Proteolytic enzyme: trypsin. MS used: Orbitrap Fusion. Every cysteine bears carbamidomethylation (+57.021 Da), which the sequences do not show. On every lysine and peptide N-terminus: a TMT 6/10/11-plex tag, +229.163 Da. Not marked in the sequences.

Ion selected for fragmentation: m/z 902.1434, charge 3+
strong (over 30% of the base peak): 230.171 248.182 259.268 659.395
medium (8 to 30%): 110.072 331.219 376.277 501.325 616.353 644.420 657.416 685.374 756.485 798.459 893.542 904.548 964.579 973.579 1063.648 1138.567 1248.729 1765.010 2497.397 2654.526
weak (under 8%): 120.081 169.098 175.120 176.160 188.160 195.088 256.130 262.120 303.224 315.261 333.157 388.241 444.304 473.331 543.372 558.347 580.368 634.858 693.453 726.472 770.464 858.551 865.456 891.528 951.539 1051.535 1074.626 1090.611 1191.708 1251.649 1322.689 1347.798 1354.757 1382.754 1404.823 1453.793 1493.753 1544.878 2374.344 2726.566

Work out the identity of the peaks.
- imm. H, 110.07
- imm. F, 120.08
- y1, 175.12
- intact tag, 230.17
- a1, 303.22
- b1, 331.22
- b2, 444.30
- b3, 543.37
- b10(2+), 634.86
- b4, 644.42
- b6, 858.55
- y9, 865.46
- b7, 973.58
- y10, 1051.54
- b8, 1074.63
- y11, 1138.57
- y12, 1251.65
- y13, 1322.69
- a11, 1354.76
- b11, 1382.75
- b12, 1453.79
- y15, 1493.75

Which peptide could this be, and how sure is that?
TIVTITDTHGNAISWSSAGALGFR, high, 99%

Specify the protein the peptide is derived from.
Small ribosomal subunit protein uS11 (rpsK, P04969), residues 32 to 55.

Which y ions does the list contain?
y1, y9, y10, y11, y12, y13 and y15.